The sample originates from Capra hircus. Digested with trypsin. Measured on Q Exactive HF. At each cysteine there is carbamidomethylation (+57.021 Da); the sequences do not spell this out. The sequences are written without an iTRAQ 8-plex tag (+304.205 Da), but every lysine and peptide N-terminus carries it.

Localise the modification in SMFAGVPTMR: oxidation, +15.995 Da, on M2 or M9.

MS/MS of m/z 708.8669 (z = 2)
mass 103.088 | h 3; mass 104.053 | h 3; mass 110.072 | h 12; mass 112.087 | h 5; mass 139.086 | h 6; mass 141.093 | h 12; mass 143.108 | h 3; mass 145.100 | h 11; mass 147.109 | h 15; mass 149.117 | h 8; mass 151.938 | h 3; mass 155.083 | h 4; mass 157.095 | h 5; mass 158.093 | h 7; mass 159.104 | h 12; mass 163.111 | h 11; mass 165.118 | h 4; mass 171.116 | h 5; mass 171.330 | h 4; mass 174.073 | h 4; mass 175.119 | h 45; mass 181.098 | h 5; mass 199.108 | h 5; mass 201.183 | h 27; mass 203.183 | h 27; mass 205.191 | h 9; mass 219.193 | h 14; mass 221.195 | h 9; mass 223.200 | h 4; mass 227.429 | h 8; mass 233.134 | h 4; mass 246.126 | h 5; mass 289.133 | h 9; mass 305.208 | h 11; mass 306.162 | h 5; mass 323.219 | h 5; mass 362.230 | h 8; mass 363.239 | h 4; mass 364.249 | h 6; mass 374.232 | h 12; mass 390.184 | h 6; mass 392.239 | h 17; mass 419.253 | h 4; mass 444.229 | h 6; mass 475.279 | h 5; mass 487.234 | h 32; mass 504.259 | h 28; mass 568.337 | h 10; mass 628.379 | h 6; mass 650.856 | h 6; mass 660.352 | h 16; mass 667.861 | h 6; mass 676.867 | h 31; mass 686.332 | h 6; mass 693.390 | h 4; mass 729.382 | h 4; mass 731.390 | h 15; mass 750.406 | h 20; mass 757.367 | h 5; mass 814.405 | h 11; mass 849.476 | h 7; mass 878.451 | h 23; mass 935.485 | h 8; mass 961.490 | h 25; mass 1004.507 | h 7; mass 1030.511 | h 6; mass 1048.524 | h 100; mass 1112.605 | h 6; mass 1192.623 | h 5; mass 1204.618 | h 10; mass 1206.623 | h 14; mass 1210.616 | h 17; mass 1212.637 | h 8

y4+ at 504.259, y6+ at 660.352 and y8+ at 878.451 can be explained by M2 but not by M9. The peptide is SM(+15.99)FAGVPTMR; the site is M2.

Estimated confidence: 99%
Assigned peaks:
175.119	y1+ +R
306.162	y2+ +M
504.259	y4+ +PT
660.352	y6+ +GV
731.390	y7+ +A
878.451	y8+ +F
392.239	b1+ +S
814.405	b5+
158.093	y1-NH3+
289.133	y2-NH3+
390.184	y3-NH3+
487.234	y4-NH3+
961.490	y9-CH4SO+
475.279	b2-CH4SO+
693.390	b4-CH4SO+
750.406	b5-CH4SO+
849.476	b6-CH4SO+
364.249	a1+
676.867	precursor-CH4SO++
104.053	imm M
112.087	imm R-NH3